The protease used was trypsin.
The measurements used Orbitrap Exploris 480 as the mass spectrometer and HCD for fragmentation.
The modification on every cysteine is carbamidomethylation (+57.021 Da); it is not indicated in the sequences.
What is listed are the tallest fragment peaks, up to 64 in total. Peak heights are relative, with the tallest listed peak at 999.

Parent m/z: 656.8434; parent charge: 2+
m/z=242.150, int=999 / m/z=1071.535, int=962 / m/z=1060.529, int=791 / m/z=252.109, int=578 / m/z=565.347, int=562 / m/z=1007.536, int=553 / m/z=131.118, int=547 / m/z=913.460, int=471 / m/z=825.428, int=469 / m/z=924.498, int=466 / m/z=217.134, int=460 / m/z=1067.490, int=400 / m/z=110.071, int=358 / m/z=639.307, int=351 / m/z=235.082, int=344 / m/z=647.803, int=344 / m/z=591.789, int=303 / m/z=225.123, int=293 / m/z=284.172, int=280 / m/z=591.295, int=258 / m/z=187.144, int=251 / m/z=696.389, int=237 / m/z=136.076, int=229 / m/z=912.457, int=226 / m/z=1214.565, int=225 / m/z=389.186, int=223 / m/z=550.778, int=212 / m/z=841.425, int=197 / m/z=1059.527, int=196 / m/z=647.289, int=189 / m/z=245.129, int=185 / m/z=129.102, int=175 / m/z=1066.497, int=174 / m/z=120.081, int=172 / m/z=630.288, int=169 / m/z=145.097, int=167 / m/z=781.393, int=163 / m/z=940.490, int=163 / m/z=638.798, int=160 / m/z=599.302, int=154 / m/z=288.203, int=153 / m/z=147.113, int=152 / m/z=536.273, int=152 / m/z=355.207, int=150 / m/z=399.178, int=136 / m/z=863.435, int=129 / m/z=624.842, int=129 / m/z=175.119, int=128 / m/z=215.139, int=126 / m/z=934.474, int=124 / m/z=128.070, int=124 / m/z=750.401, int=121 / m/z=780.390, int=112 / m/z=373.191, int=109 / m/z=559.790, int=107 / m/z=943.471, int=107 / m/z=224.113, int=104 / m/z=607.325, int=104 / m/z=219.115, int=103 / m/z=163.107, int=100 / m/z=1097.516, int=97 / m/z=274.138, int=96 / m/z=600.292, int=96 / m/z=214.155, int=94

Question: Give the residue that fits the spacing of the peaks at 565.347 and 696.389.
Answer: The gap is 131.042, which matches methionine (M), residue mass 131.040.

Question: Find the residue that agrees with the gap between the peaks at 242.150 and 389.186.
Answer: The step is 147.036; methionine (M) with oxidation has residue mass 147.035 and matches it.

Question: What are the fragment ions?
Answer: 147.113 (y1+), 284.172 (y2+), 355.207 (y3+), 565.347 (y5+), 696.389 (y6+), 825.428 (y7+), 924.498 (y8+), 1071.535 (y9+), 536.273 (y9++), 242.150 (b2+), 389.186 (b3+), 129.102 (y1-H2O+), 1007.536 (y9-CH4SO+), 591.295 (y10-H2O++), 591.789 (y10-NH3++), 225.123 (b2-NH3+), 781.393 (b7-CH4SO+), 214.155 (a2+), 624.842 (parent-CH4SO++), 110.071 (imm. H)

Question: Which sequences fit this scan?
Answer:
1. LQM(ox)VEMPLAHK (0.99)

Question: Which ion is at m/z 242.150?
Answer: m/z 242.150 is due to b2+, that is, the first 2 residues (LQ), charge 1+.

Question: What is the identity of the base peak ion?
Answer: m/z 242.150 = b2+; the first 2 residues (LQ), charge 1+.

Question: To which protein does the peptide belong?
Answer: Serpin H1 (Serpinh1, P19324), residues 252 to 262.

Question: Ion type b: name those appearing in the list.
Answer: b2 and b3.